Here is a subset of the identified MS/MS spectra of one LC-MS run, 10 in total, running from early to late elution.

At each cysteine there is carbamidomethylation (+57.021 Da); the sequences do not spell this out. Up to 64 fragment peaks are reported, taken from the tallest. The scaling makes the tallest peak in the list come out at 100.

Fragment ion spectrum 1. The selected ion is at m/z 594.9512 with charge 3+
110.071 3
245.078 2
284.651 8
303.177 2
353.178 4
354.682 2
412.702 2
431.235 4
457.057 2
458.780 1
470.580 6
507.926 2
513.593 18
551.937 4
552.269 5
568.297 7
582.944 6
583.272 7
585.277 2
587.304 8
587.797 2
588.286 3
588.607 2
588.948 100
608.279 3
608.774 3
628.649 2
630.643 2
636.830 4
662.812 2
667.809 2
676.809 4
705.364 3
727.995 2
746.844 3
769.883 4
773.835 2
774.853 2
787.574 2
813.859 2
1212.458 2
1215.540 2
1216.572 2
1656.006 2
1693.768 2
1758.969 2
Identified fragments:
ion	m/z
y(3)	303.177
y(4)	431.235
y(5)	568.297
y(5)++	284.651
y(6)	705.364
y(6)++	353.178
y(11)++	587.304
y(12)++	636.830
y(13)+++	470.580
y(14)++	769.883
y(14)+++	513.593
y(15)+++	551.937
b(2)	245.078
b(11)	1215.540
b(11)++	608.279
b(12)++	676.809
b(12)-H2O++	667.809
prec-H2O+++	588.948
immonium H	110.071
y(15)+++ isotope	552.269
Putative peptide: EDEHVRAPSGHHQAGR [fairly high]
Formula: C72H111N29O25

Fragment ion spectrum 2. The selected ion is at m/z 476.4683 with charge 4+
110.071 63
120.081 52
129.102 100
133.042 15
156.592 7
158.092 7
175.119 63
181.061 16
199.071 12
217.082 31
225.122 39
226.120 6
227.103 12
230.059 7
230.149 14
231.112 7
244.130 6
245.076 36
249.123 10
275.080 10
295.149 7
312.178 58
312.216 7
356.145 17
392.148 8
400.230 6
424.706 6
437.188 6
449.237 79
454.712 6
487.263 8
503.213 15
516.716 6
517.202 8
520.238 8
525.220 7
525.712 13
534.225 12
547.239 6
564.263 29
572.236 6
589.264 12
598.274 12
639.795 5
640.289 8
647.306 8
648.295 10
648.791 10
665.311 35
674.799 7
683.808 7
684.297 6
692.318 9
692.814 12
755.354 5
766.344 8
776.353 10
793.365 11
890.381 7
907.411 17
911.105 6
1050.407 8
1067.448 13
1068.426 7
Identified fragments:
ion	m/z
y(1)	175.119
y(2)	312.178
y(2)++	156.592
y(3)	449.237
y(3)++	225.122
y(4)	564.263
y(5)	665.311
y(6)	793.365
y(7)	907.411
y(8)	1067.448
y(8)++	534.225
y(9)++	598.274
y(10)++	648.791
y(11)++	692.318
b(2)	244.130
b(4)	520.238
y(1)-NH3	158.092
y(2)-NH3	295.149
y(4)-NH3	547.239
y(5)-H2O	647.306
y(6)-NH3	776.353
y(7)-NH3	890.381
y(8)-NH3	1050.407
y(8)-H2O++	525.220
y(8)-NH3++	525.712
y(10)-H2O++	639.795
y(10)-NH3++	640.289
b(2)-H2O	226.120
b(2)-NH3	227.103
b(3)-NH3	356.145
b(4)-NH3	503.213
b(5)-H2O	589.264
int. TD-H2O	199.071
int. TD	217.082
int. TK	230.149
int. DE	245.076
int. CN	275.080
int. DEF	392.148
immonium H	110.071
immonium F	120.081
immonium C(cam)	133.042
y(11)++ isotope	692.814
Putative peptide: KDEFSTKCNQTDHHR [high]
Formula: C77H119N27O28S

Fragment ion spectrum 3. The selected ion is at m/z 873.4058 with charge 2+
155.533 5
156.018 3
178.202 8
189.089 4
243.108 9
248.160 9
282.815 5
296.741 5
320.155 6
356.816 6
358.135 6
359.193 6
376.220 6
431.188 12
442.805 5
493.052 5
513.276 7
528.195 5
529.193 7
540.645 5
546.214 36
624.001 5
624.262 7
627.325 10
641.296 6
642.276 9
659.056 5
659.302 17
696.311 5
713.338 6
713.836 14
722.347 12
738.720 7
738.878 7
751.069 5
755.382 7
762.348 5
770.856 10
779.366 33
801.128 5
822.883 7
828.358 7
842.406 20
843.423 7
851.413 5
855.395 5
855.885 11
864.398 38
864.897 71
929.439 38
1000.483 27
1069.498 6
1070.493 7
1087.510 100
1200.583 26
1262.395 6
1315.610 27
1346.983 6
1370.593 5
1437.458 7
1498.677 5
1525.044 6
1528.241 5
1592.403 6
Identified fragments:
ion	m/z
y(2)	248.160
y(3)	376.220
y(4)	513.276
y(5)	627.325
y(6)	755.382
y(7)	842.406
y(8)	929.439
y(9)	1000.483
y(10)	1087.510
y(11)	1200.583
y(12)	1315.610
y(13)++	722.347
y(14)++	779.366
y(15)++	822.883
b(2)	189.089
b(4)	431.188
b(5)	546.214
b(6)	659.302
b(13)	1370.593
b(14)	1498.677
y(3)-NH3	359.193
y(10)-H2O	1069.498
y(10)-NH3	1070.493
y(13)-H2O++	713.338
y(13)-NH3++	713.836
y(14)-NH3++	770.856
b(5)-H2O	528.195
b(5)-NH3	529.193
b(6)-H2O	641.296
b(6)-NH3	642.276
prec-H2O++	864.398
prec-NH3++	864.897
int. NQ	243.108
int. NQD	358.135
Putative peptide: TSNQDISASSQNHQTK [high]
Formula: C68H112N24O30

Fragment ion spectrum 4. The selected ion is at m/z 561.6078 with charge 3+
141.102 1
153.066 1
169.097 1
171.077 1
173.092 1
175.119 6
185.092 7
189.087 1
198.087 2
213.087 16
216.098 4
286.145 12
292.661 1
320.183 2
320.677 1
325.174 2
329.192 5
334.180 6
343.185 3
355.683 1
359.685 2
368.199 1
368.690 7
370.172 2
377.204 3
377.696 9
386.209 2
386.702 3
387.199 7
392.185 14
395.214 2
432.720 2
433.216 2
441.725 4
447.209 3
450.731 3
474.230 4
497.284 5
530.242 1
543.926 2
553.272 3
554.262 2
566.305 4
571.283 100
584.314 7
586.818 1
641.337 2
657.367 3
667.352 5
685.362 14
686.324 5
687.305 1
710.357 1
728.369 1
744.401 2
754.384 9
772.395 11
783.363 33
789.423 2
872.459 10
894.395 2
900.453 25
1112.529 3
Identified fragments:
ion	m/z
y(1)	175.119
y(3)	387.199
y(4)	474.230
y(5)	571.283
y(5)++	286.145
y(7)	783.363
y(7)++	392.185
b(2)	173.092
b(3)	329.192
b(5)	497.284
b(6)	584.314
b(6)++	292.661
b(7)	685.362
b(7)++	343.185
b(8)	772.395
b(8)++	386.702
b(9)	900.453
b(9)++	450.731
b(11)	1112.529
y(3)-NH3	370.172
y(5)-H2O	553.272
y(5)-NH3	554.262
y(8)-NH3	894.395
y(8)-H2O++	447.209
b(6)-H2O	566.305
b(7)-H2O	667.352
b(7)-H2O++	334.180
b(8)-H2O	754.384
b(8)-H2O++	377.696
b(9)-H2O++	441.725
a(7)	657.367
a(8)	744.401
a(9)	872.459
int. PA-CO	141.102
int. PA	169.097
int. ST-H2O	171.077
int. PS	185.092
int. ST	189.087
int. SQ-H2O	198.087
int. PD	213.087
int. SQ	216.098
Putative peptide: ATRPASTSQPDPSPDR [high]
Formula: C68H111N23O27

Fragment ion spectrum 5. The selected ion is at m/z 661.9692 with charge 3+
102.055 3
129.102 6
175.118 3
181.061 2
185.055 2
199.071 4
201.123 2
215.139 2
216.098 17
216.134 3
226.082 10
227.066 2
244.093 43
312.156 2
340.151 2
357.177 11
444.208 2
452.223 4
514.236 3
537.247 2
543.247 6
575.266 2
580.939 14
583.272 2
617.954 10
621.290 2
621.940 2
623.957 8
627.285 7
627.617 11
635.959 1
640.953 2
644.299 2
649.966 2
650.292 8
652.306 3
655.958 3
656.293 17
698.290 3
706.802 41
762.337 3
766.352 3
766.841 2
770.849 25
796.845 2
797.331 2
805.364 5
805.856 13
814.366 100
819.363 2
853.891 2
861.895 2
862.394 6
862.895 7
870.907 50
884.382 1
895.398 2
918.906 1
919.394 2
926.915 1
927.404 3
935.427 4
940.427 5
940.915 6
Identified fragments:
ion	m/z
y(1)	175.118
y(3)	452.223
y(5)	652.306
y(6)	766.352
y(7)	895.398
y(9)++	583.272
y(11)++	706.802
y(12)++	770.849
y(13)++	814.366
y(13)+++	543.247
y(14)++	870.907
y(14)+++	580.939
y(15)++	935.427
y(15)+++	623.957
b(2)	244.093
b(3)	357.177
b(4)	444.208
b(7)	819.363
b(13)++	766.841
y(11)-NH3++	698.290
y(12)-NH3++	762.337
y(13)-H2O++	805.364
y(13)-NH3++	805.856
y(14)-H2O++	861.895
y(14)-NH3++	862.394
y(15)-NH3++	926.915
b(2)-H2O	226.082
b(2)-NH3	227.066
b(3)-NH3	340.151
a(2)	216.098
prec-H2O+++	655.958
prec-NH3+++	656.293
int. IS	201.123
int. SK	216.134
int. NREN	514.236
immonium E	102.055
y(14)-NH3++ isotope	862.895
Putative peptide: NEISKSCNRENAEYNR [high]
Formula: C78H126N28O31S

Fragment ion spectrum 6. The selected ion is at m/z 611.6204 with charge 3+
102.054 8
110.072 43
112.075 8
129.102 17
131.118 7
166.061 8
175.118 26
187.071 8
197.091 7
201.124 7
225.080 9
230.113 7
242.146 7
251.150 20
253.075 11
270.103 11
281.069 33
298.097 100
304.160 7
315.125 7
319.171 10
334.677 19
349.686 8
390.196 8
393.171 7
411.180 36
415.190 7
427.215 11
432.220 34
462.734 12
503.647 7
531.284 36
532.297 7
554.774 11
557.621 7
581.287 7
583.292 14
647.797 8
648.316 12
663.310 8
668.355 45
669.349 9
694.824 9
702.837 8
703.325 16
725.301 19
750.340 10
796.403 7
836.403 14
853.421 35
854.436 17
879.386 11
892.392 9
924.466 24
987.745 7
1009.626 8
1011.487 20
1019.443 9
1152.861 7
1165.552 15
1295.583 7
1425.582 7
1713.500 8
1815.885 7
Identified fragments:
ion	m/z
y(1)	175.118
y(2)	304.160
y(3)	432.220
y(4)	531.284
y(5)	668.355
y(5)++	334.677
y(6)	796.403
y(7)	853.421
y(7)++	427.215
y(8)	924.466
y(8)++	462.734
y(9)	1011.487
y(10)++	554.774
y(11)	1165.552
y(11)++	583.292
b(2)	298.097
b(3)	411.180
b(6)	725.301
y(3)-NH3	415.190
y(6)-NH3++	390.196
y(7)-NH3	836.403
y(13)-H2O++	702.837
y(13)-NH3++	703.325
b(3)-H2O	393.171
b(3)-H2O++	197.091
b(10)-H2O	1019.443
a(2)	270.103
int. EG	187.071
int. HL	251.150
immonium E	102.054
immonium H	110.072
Putative peptide: CHLQEGPSAGQHVQER [high]
Formula: C74H117N27O26S

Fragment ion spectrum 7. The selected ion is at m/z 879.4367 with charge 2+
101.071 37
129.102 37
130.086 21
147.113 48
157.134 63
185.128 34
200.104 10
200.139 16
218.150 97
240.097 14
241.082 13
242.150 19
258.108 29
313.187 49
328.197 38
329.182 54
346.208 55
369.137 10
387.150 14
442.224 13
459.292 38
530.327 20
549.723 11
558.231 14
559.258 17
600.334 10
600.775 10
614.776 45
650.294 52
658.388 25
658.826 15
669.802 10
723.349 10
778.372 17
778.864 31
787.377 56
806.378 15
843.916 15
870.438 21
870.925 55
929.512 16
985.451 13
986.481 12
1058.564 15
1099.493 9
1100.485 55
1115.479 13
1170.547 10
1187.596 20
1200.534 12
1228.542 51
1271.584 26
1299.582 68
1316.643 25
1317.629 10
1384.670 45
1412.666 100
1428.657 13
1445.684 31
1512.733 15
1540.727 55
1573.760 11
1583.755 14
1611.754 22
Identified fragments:
ion	m/z
y(1)	147.113
y(2)	218.150
y(3)	346.208
y(4)	459.292
y(5)	530.327
y(6)	658.388
y(8)	929.512
y(9)	1058.564
y(10)	1187.596
y(11)	1316.643
y(11)++	658.826
y(12)	1445.684
y(12)++	723.349
y(13)++	787.377
y(14)++	843.916
b(2)	185.128
b(3)	313.187
b(4)	442.224
b(8)	985.451
b(9)	1100.485
b(10)	1228.542
b(10)++	614.776
b(11)	1299.582
b(11)++	650.294
b(12)	1412.666
b(13)	1540.727
b(14)	1611.754
b(14)++	806.378
y(1)-H2O	129.102
y(1)-NH3	130.086
y(2)-H2O	200.139
y(3)-H2O	328.197
y(3)-NH3	329.182
y(12)-NH3	1428.657
y(13)-H2O++	778.372
y(13)-NH3++	778.864
a(2)	157.134
a(11)	1271.584
a(12)	1384.670
a(13)	1512.733
a(14)	1583.755
prec-H2O++	870.438
prec-NH3++	870.925
int. QA	200.104
int. QE-H2O	240.097
int. IQ	242.150
int. QE	258.108
int. QEE-H2O	369.137
int. QEE	387.150
immonium Q	101.071
Putative peptide: AIQEEEERDQALQAK [high]
Formula: C72H120N22O29

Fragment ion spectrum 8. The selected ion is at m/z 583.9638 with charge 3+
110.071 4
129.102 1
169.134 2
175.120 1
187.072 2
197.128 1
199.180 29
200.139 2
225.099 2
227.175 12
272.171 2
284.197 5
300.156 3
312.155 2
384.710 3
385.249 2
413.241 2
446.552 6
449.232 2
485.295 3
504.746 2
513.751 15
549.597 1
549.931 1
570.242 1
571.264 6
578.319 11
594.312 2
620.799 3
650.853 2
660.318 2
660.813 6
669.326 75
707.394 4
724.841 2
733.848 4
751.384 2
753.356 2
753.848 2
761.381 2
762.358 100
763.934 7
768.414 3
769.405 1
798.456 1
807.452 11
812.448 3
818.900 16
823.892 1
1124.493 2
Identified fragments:
ion	m/z
y(1)	175.120
y(2)	272.171
y(4)	485.295
y(7)	768.414
y(7)++	384.710
y(8)++	449.232
y(9)++	513.751
y(10)++	571.264
y(11)++	620.799
y(12)++	669.326
y(13)++	733.848
y(14)++	762.358
y(15)++	818.900
b(2)	227.175
b(3)	284.197
b(4)	413.241
y(7)-NH3	751.384
y(9)-H2O++	504.746
y(10)-NH3	1124.493
y(12)-H2O++	660.318
y(12)-NH3++	660.813
y(13)-H2O++	724.841
y(14)-H2O++	753.356
y(14)-NH3++	753.848
a(2)	199.180
int. PV-CO	169.134
int. GE	187.072
int. PV	197.128
int. LGE	300.156
int. PVD	312.155
int. PVDEE	570.242
Putative peptide: LLGEPVDEEGPEGRPR [high]
Formula: C74H120N22O27

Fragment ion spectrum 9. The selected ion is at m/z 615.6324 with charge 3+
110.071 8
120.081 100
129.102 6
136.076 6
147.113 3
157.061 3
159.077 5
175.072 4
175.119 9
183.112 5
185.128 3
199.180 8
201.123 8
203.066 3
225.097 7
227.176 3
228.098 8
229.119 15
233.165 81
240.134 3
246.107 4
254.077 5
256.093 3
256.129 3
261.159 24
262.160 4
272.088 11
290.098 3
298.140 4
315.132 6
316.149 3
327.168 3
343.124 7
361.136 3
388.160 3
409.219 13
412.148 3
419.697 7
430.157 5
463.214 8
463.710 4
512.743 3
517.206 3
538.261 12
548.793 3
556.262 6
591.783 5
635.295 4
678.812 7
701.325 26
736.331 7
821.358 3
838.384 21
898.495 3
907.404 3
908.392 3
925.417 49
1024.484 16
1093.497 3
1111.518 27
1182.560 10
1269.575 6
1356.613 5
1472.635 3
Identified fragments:
ion	m/z
y(1)	175.119
y(3)	409.219
y(4)	538.261
y(5)	701.325
y(6)	838.384
y(6)++	419.697
y(7)	925.417
y(7)++	463.214
y(8)	1024.484
y(8)++	512.743
y(9)	1111.518
y(9)++	556.262
y(10)	1182.560
y(10)++	591.783
y(11)	1269.575
y(11)++	635.295
y(12)	1356.613
y(12)++	678.812
y(13)++	736.331
b(2)	261.159
y(6)-NH3	821.358
y(7)-H2O	907.404
y(7)-NH3	908.392
y(9)-H2O	1093.497
a(2)	233.165
int. SS-H2O	157.061
int. SA	159.077
int. SS	175.072
int. LL-CO	199.180
int. LD-CO	201.123
int. DS	203.066
int. SH	225.097
int. LL	227.176
int. SSA-H2O	228.098
int. LD	229.119
int. SSA	246.107
int. DSS-H2O	272.088
int. DSS	290.098
int. LDS-H2O	298.140
int. LDS	316.149
int. DSSA	361.136
int. SHY	388.160
int. SHYE	517.206
immonium H	110.071
immonium F	120.081
immonium Y	136.076
Putative peptide: FLLDSSASVSHYEFSR [high]
Formula: C83H121N21O27

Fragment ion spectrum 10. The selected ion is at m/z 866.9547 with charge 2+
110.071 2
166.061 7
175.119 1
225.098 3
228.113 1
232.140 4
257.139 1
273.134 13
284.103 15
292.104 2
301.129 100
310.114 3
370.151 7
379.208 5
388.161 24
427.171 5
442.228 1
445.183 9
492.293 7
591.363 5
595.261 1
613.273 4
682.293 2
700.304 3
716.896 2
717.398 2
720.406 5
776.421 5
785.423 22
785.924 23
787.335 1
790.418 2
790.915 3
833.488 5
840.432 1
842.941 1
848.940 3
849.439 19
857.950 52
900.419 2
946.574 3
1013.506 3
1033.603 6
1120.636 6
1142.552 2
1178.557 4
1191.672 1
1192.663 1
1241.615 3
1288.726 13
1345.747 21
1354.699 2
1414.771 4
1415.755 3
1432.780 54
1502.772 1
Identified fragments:
ion	m/z
y(1)	175.119
y(2)	232.140
y(3)	379.208
y(4)	492.293
y(5)	591.363
y(6)	720.406
y(7)	833.488
y(8)	946.574
y(9)	1033.603
y(10)	1120.636
y(11)	1191.672
y(12)	1288.726
y(13)	1345.747
y(14)	1432.780
y(14)++	716.896
y(15)++	785.423
b(2)	301.129
b(3)	388.161
b(4)	445.183
b(6)	613.273
b(7)	700.304
b(8)	787.335
b(9)	900.419
b(10)	1013.506
b(11)	1142.552
b(12)	1241.615
b(13)	1354.699
y(14)-H2O	1414.771
y(14)-NH3	1415.755
y(15)-H2O++	776.421
b(3)-H2O	370.151
b(4)-H2O	427.171
b(6)-H2O	595.261
b(7)-H2O	682.293
a(2)	273.134
prec-H2O++	857.950
int. HS	225.098
immonium H	110.071
y(14)++ isotope	717.398
y(15)++ isotope	785.924
Putative peptide: YHSGPASSLIEVLFGR [high]
Formula: C79H121N21O23

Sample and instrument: Conditions of this sample: run type: standard. Fragmentation = HCD. No biological sample was used; the peptides were synthesised.